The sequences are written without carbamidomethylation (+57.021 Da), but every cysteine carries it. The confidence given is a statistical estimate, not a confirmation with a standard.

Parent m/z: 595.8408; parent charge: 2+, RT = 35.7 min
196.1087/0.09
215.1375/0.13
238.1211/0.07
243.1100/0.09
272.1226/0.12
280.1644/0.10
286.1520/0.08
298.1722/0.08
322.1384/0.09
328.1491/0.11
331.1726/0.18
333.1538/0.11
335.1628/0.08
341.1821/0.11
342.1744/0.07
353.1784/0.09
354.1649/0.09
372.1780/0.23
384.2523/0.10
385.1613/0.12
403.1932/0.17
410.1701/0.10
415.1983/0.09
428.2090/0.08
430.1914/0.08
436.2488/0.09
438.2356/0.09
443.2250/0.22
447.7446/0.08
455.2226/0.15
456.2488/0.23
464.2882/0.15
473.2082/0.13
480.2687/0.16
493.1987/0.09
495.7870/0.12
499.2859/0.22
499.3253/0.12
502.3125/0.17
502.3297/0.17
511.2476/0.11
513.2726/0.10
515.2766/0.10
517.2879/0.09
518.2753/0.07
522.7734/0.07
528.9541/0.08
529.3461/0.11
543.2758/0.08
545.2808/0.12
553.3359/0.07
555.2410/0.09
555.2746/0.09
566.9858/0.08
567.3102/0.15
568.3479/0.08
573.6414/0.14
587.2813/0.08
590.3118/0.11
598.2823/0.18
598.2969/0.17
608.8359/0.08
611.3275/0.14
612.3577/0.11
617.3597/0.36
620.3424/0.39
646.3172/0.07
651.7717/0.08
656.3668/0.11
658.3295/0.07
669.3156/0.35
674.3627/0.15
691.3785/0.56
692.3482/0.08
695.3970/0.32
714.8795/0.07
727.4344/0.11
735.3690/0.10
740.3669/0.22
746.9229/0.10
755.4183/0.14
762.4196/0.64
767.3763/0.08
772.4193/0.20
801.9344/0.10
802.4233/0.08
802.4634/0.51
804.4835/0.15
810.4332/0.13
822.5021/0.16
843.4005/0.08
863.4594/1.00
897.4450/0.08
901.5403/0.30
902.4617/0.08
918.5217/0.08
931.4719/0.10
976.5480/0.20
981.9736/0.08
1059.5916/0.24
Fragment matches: 436.2488 y4 | 620.3424 y6 +PS | 691.3785 y7 +A | 762.4196 y8 +A | 863.4594 y9 +T | 976.5480 y10 +L | 215.1375 b2 +LT | 755.4183 b8 | 674.3627 y7-NH3 | 480.2687 y10-NH3++ | 1059.5916 y11-H2O | 553.3359 b6-H2O | 727.4344 a8 | 341.1821 TAAP internal
First choice: LTLTAAPSFAAK
Estimated probability: 99%
Next best: n/a
Calculated monoisotopic mass: 1189.6707 Da | Error: -3.0 ppm | Explained intensity: 27% | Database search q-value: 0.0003 | From protein: LysR-family transcriptional regulator (CCNA_01174, A0A0H3C7A7) | Protein positions: 101-112 | Species: Caulobacter vibrioides | Order taken from the database: L1-T2, P7-S8, F9-K12
Looks chimeric with: APETGVNAFVGKDELLK, charge 3, m/z 596.66; its peaks: 555.2746 b6 | 669.3156 b7 | 802.4634 y7 | 901.5403 y8

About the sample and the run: The sample was obtained from Caulobacter vibrioides NA1000. Conditions of this sample: strain: NA1000; material: whole cells. Proteins were digested with trypsin. Instrument of acquisition: timsTOF Pro.